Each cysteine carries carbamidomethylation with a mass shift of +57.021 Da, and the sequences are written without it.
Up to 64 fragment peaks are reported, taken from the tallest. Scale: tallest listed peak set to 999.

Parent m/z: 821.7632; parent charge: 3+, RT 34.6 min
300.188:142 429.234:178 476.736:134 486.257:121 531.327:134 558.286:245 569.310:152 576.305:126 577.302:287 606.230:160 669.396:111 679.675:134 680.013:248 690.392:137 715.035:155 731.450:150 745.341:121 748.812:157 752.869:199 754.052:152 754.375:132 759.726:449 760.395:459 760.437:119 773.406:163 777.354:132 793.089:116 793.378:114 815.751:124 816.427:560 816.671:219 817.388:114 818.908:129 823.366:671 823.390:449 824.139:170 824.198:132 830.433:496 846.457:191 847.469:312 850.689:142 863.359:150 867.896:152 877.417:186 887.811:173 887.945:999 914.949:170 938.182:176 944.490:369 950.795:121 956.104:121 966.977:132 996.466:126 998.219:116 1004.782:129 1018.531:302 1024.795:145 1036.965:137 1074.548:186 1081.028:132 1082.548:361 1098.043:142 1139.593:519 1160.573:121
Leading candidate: SVIEFLN[Deamidated]NKSENQIDSLEVRK - good or SVIEFLNN[Deamidated]KSENQIDSLEVRK - speculative
Mods: deamidation on N7
Error: +1.0 ppm
Explained intensity: 33%
Cleavages seen: 12 of 20
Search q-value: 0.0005
Explained peaks for the first candidate: 531.33 (y4) | 731.45 (y6) | 846.46 (y7) | 773.41 (y13++) | 830.43 (y14++) | 887.95 (y15++) | 944.49 (y16++) | 1082.55 (y18++) | 759.73 (y19+++) | 300.19 (b3) | 429.23 (b4) | 576.31 (b5) | 752.87 (b13++) | 966.98 (b17++) | 1081.03 (b19++) | 558.29 (b5-H2O) | 815.75 (prec-H2O+++)

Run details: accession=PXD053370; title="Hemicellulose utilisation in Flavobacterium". Species of origin: Flavobacterium sp. F52. Protease used: trypsin. The instrument was Orbitrap Fusion.